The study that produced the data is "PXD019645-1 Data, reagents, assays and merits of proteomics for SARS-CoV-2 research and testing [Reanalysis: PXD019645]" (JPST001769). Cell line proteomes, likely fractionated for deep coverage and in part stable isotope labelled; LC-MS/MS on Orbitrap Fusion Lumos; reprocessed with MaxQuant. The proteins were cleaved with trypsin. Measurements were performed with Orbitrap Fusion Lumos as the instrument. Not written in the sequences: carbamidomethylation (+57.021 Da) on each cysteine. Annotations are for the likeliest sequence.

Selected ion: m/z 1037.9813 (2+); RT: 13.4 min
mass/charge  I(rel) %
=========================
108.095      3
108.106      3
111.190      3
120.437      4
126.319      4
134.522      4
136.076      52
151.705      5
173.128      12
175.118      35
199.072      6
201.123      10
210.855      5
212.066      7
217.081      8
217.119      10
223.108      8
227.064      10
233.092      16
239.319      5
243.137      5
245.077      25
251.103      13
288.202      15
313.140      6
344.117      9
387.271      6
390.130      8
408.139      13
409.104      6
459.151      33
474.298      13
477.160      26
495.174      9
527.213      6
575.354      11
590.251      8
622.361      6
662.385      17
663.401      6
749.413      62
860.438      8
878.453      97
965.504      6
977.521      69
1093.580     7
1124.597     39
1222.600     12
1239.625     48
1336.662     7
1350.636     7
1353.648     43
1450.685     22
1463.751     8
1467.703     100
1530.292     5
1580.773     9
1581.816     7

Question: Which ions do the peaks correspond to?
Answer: 175.118: y1 | 288.202: y2 | 387.271: y3 | 474.298: y4 | 575.354: y5 | 662.385: y6 | 749.413: y7 | 878.453: y8 | 977.521: y9 | 1124.597: y10 | 1239.625: y11 | 1353.648: y12 | 1467.703: y13 | 1580.773: y14 | 245.077: b2 | 408.139: b3 | 495.174: b4 | 860.438: y8-H2O | 1222.600: y11-NH3 | 1450.685: y13-NH3 | 227.064: b2-H2O | 390.130: b3-H2O | 477.160: b4-H2O | 590.251: b5-H2O | 217.081: a2 | 173.128: internal SL-CO | 201.123: internal SL | 223.108: internal YS-CO | 233.092: internal YS-H2O | 251.103: internal YS | 344.117: internal NND | 136.076: immonium Y

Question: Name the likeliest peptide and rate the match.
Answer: EDYSLNNDFVESSTSVLR
Certainty: 99%

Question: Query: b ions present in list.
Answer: b2, b3 and b4.